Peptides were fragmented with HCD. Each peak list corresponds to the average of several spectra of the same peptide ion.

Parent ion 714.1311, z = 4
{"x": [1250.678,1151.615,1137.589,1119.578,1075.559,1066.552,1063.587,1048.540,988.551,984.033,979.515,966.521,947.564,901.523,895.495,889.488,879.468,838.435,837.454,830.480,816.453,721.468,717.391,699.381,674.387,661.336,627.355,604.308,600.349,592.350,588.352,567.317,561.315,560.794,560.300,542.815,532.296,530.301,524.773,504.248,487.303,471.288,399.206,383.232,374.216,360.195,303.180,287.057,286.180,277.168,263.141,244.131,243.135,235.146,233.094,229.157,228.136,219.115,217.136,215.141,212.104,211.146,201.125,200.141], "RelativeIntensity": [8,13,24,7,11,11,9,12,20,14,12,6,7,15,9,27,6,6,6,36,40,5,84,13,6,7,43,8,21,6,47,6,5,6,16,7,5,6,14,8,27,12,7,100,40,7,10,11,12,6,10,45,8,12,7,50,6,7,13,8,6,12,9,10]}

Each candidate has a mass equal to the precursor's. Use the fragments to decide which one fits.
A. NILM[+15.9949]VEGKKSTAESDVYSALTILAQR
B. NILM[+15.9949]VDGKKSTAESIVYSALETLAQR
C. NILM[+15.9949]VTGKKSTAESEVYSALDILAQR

Select B (NILM[+15.9949]VDGKKSTAESIVYSALETLAQR).

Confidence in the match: very high, 99%
Matched peaks: 200.141 -> a2, 228.136 -> b2, 286.180 -> int TLA, 303.180 -> y2, 360.195 -> int LM[+15.9949]V, 374.216 -> y3, 487.303 -> y4, 588.352 -> y5, 699.381 -> y6-H2O, 717.391 -> y6, 830.480 -> y7, 838.435 -> y23+++, 901.523 -> y8, 984.033 -> y18++, 988.551 -> y9, 1151.615 -> y10, 1250.678 -> y11